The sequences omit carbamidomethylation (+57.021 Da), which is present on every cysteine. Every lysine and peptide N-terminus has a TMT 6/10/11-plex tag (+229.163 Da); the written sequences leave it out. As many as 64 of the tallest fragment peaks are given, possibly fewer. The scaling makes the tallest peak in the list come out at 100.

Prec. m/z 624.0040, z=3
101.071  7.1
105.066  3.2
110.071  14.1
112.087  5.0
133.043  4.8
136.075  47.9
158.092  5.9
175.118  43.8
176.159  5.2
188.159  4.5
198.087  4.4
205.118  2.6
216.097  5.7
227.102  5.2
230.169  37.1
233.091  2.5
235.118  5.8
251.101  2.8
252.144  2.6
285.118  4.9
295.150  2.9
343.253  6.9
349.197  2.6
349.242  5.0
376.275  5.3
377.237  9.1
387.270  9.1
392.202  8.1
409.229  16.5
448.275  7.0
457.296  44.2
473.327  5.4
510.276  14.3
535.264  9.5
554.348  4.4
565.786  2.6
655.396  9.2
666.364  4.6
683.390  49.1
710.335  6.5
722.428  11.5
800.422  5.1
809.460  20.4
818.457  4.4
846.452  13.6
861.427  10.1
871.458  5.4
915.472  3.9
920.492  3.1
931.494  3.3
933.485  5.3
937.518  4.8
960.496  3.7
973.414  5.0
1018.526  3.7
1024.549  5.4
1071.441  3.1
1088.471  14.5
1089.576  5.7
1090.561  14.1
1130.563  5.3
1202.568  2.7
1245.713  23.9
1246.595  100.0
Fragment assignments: imm Q 101.071, imm H 110.071, imm R-NH3 112.087, imm Y 136.075, y1-NH3 158.092, y1 175.118, int. SQ-H2O 198.087, y3^2+ 205.118, int. SQ 216.097, int. PE 227.102, whole tag 230.169, int. YS-H2O 233.091, int. PH 235.118, int. YS 251.101, y2-NH3 295.150, b1 343.253, y3-NH3 392.202, y3 409.229, b2 457.296, y4 510.276, b3 554.348, a4 655.396, b4-NH3 666.364, b4 683.390, y6 722.428, y7 809.460, a5 818.457, b5 846.452, b6-H2O 915.472, y8-NH3 920.492, b6 933.485, y8 937.518, y9 1024.549, b8-H2O 1130.563
First choice: LNPEYSQSVITPHR, probability 99%
Calculated monoisotopic mass: 1868.9948 Da; Precursor mass error: -2.4 ppm; Intensity explained: 60%; Neutral mass: 1868.990 Da; Residues whose order the peaks leave open: V9-I10, P12-H13

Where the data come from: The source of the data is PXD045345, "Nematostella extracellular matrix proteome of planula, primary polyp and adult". The sample material stems from Nematostella vectensis. Sample details: material: decellularized mesoglea (extracellular matrix). The enzyme used for digestion was trypsin. Instrument for these spectra: Q Exactive.